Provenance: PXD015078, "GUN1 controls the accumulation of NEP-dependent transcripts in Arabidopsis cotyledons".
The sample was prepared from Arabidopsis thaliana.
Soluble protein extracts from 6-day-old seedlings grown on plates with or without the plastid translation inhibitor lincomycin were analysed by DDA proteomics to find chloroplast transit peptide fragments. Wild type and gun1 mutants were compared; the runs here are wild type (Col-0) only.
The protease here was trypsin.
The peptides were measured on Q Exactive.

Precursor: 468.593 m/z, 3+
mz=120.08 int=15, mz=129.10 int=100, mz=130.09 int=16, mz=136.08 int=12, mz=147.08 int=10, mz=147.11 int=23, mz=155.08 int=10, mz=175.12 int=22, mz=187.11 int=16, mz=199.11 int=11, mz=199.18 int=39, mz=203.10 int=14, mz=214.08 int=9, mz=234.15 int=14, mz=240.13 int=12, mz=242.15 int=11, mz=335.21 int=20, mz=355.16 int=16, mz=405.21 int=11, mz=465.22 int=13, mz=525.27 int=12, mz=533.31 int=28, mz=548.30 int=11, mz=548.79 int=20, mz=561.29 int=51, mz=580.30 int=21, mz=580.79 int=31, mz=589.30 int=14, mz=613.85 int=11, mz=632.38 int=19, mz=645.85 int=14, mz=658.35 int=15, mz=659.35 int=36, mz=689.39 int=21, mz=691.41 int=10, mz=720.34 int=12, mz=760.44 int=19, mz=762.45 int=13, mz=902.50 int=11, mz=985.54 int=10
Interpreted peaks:
| m/z | ion |
|---|---|
| 129.10 | y1-18 |
| 130.09 | y1-17 |
| 147.11 | y1 |
| 199.18 | a2 |
| 234.15 | y2 |
| 525.27 | y9^2 |
| 561.29 | y5 |
| 580.30 | y10-18^2 |
| 580.79 | y10-17^2 |
| 589.30 | y10^2 |
| 613.85 | y11-64^2 |
| 645.85 | y11^2 |
| 689.39 | y6 |
| 902.50 | y8 |
| 985.54 | y9-64 |
Peptide call: ILQM[Oxidation]NVKPETSK (prob. 0.99)
Mods: oxidation on M4; Elemental formula: C60H106N16O20S; Intensity explained: 50%; Bonds covered: 8 of 11; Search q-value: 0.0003; From protein: Phenylalanine--tRNA ligase beta subunit, cytoplasmic (At1g72550, Q9SGE9); Position in protein: 106-117; Order not fixed by the main ion series: N5-V6, P8-T10